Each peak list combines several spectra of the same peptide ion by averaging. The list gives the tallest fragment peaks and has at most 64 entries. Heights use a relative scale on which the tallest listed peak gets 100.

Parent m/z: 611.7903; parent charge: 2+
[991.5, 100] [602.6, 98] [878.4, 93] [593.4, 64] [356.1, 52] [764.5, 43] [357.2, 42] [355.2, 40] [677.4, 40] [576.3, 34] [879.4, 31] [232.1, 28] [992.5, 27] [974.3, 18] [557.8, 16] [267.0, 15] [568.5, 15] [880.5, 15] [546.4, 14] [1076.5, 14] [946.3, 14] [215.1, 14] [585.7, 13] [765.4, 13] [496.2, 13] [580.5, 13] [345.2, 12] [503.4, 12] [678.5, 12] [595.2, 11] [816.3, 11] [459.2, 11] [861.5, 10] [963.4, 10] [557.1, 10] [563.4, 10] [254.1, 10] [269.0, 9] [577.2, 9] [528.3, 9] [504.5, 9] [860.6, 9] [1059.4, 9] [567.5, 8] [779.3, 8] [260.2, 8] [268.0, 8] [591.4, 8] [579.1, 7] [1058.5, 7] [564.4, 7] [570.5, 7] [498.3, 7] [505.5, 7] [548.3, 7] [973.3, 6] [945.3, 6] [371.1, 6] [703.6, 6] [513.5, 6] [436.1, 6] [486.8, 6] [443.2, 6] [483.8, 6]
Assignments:
  215.1 b2-NH3
  232.1 b2
  260.2 y2
  345.2 b3
  459.2 b4
  496.2 y9++
  503.4 y4
  528.3 b5-H2O
  546.4 b5
  576.3 y10++
  602.6 p-H2O++
  677.4 y6
  678.5 y6 M+1
  764.5 y7
  765.4 y7 M+1
  816.3 b8-H2O
  878.4 y8
  879.4 y8 M+1
  945.3 b9-H2O
  946.3 b9-NH3
  963.4 b9
  991.5 y9
  992.5 y9 M+1
  1058.5 b10-H2O
  1059.4 b10-NH3
  1076.5 b10
Best candidate: AC[Carbamidomethyl]LNSSSNELK
P(correct): 99%
Alternative assignments: none
PTMs: carbamidomethylation on C2 | Molecular formula: C48H83N15O20S | Monoisotopic mass: 1221.5660 Da | Organism: Schizosaccharomyces pombe | Residues whose order the peaks leave open: N8-E9

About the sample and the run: Organism of origin: Schizosaccharomyces pombe. Peptide fragmentation: CID. Fragments were measured at unit resolution, so match them within 0.5 m/z.